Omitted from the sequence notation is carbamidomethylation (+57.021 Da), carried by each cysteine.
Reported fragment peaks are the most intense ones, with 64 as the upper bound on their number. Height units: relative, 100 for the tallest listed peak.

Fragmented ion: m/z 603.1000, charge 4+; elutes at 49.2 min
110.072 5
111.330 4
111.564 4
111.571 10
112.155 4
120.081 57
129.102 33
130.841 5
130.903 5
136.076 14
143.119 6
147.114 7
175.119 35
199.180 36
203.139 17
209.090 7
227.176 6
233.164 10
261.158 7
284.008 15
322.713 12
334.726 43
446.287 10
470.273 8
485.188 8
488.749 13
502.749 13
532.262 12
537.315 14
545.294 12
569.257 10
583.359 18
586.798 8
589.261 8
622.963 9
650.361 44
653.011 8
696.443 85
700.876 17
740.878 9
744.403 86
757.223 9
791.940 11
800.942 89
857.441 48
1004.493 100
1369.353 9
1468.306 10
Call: LLGKGNIIISTPEKWDILSRR - 90%
Modified residues: none
Molecular formula: C109H185N31O30
Mass error: -8.1 ppm
Share of listed intensity explained: 45%
Bonds covered: 10 of 20
Labelled peaks: 175.119 is y(1)+, 199.180 is a(2)+, 227.176 is b(2)+, 322.713 is y(5)++, 537.315 is y(8)++, 583.359 is b(6)+, 650.361 is y(10)++, 696.443 is b(7)+, 700.876 is y(11)++, 744.403 is y(12)++, 791.940 is y(13)-H2O++, 800.942 is y(13)++

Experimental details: Species sampled: Homo sapiens. For digestion, trypsin was used. The peptide ions were fragmented by HCD.